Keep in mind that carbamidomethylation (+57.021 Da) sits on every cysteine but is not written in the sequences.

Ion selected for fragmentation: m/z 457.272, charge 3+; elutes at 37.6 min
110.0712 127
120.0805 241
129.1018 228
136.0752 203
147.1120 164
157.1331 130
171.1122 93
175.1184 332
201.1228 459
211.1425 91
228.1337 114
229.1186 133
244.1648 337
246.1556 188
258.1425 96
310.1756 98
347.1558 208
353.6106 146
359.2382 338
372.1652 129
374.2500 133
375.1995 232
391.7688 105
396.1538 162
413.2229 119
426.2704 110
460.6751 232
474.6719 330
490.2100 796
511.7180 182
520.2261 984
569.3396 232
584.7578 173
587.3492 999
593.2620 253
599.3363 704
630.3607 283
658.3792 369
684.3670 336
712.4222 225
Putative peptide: KLVEELAEVIAR
Match confidence: 99%
Modified residues: none
Chemical formula: C61H108N16O19
Cleavages seen: 6 of 11
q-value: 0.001
From protein: DUF7906 domain-containing protein (PPAR00522_LOCUS128, A0A7S0YD02)
Neutral mass: 1368.794 Da
Order not shown by the fragments: K1-E5, E8-V9
Peak assignments:
- 175.1184: y1
- 246.1556: y2
- 359.2382: y3
- 569.3396: y5-H2O
- 587.3492: y5
- 599.3363: b5
- 712.4222: b6

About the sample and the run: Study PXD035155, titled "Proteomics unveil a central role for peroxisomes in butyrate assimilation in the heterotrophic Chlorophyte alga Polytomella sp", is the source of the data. Sample from Polytomella sp. SAG 198.80. Sample details: strain: SAG 198.80; material: cells; medium: HBP medium with butyrate (1 gC/L); time: exponential growth phase. Peptides were produced with trypsin as the protease. What were the spectra measured on? Q Exactive HF.